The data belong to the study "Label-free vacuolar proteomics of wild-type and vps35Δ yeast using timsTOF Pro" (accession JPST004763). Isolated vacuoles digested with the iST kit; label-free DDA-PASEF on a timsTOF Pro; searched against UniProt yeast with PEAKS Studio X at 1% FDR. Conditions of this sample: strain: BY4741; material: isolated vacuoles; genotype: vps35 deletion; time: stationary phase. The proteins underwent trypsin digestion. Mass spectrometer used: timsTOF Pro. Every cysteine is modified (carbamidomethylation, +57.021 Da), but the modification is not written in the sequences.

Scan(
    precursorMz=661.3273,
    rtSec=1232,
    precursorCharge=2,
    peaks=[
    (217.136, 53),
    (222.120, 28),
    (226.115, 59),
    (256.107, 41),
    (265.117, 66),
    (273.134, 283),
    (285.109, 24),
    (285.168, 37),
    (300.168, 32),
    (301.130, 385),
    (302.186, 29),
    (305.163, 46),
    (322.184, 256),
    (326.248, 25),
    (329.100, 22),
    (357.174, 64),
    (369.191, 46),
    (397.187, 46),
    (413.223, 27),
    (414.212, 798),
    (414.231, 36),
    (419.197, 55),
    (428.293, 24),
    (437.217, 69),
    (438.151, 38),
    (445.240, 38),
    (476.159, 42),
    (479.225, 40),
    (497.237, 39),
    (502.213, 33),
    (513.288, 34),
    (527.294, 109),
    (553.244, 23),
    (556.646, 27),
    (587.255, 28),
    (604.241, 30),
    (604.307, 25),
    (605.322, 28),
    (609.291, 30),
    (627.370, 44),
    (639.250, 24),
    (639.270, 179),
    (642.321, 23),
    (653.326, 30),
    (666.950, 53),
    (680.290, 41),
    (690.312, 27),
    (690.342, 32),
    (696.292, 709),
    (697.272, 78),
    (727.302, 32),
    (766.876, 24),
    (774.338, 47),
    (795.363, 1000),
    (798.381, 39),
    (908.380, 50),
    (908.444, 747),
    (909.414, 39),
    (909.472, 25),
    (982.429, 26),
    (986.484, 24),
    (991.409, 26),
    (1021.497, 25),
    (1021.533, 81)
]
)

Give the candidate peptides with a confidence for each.
NWIIVGSDDFR
Posterior probability: 99%
Other possibilities: none found

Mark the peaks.
| m/z | ion |
|---|---|
| 322.184 | y2 |
| 437.217 | y3 |
| 639.270 | y5 |
| 696.292 | y6 |
| 795.363 | y7 |
| 908.444 | y8 |
| 1021.533 | y9 |
| 604.307 | y10^2+ |
| 301.130 | b2 |
| 414.212 | b3 |
| 527.294 | b4 |
| 305.163 | y2-NH3 |
| 419.197 | y3-H2O |
| 397.187 | b3-NH3 |
| 273.134 | a2 |
| 300.168 | int(WI) |

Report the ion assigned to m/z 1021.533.
The m/z 1021.533 peak is y9, meaning the last 9 residues (IIVGSDDFR), charge 1+.

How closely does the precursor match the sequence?
A theoretical m/z of 661.3304 puts the error at -4.7 ppm.

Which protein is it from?
Coatomer subunit beta' (SEC27, P41811), residues 68 to 78.